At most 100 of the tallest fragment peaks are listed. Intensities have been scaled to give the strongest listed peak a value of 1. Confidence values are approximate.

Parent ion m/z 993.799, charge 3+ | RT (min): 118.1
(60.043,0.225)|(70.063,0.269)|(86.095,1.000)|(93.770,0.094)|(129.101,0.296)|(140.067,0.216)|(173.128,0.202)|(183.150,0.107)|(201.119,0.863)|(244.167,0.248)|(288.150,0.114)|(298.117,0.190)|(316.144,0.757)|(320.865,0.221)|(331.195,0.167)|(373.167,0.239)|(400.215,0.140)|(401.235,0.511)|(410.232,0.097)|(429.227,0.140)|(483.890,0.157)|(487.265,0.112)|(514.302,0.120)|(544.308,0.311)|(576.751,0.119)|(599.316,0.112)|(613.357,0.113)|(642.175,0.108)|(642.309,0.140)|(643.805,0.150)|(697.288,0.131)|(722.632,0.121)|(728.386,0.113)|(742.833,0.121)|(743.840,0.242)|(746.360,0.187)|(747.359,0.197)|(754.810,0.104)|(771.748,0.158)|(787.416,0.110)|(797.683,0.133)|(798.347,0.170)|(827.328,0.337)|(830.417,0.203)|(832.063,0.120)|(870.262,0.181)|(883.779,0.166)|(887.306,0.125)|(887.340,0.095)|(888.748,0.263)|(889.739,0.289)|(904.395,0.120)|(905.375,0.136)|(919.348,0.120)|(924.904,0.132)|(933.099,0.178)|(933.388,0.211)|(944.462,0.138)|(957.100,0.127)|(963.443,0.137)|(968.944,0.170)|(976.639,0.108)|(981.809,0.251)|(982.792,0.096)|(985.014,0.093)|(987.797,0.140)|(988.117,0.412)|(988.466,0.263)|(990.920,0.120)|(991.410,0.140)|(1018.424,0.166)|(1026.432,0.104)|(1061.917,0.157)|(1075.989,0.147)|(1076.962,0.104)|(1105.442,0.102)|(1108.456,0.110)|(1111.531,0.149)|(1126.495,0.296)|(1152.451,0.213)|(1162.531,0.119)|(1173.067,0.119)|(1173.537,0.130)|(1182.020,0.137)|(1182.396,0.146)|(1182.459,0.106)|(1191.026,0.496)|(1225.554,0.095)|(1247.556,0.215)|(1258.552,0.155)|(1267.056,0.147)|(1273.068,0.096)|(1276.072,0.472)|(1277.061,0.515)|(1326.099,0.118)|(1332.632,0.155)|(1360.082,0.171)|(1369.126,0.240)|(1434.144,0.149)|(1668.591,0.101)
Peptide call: LSDIGIETVADLVGADAEEVGDDINVSPK plus a calcium ion in place of two protons (+37.947 Da), site not determined
ID confidence: 40%
Also possible: n/a
Observed mass: 2978.375 Da
Fragment matches: L/I immonium (86.10), b2 (201.12), b3 (316.14), a4 (401.24), y23^2+ (1191.03), y25^2+ (1276.07), prec-NH3^3+ (988.12), y5 (544.31), y22^2+ (1126.50), y1-H2O (129.10), P immonium (70.06), y26^3+ (888.75), y2 (244.17), int SDIG (373.17), S immonium (60.04), y24^2+ (1247.56), a2 (173.13), y3 (331.20), y26^2+ (1332.63), y25-H2O^2+ (1267.06), y21^2+ (1075.99), prec-H2O^3+ (987.80), y12-H2O^2+ (642.31), b4 (429.23), y9 (944.46), y23-H2O^2+ (1182.02), y19^2+ (990.92), a3 (288.15), b7 (728.39), y20^2+ (1026.43)

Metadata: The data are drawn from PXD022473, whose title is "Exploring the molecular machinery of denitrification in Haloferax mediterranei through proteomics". The sample material stems from Haloferax mediterranei ATCC 33500. Recorded for this sample: strain: R-4 (ATCC 33500); material: membrane fraction (detergent micelles); genotype: wild type; treatment: anaerobic with 50 mM nitrate (denitrifying); time: 6 days anaerobic incubation; medium: 20% salt water with 0.5% yeast extract; extract: Triton X-100 solubilised membrane proteins; method: reversed-phase peptide LC, positive ESI QTOF, Auto MS/MS. Digestion protease: trypsin. Ions fragmented via CID.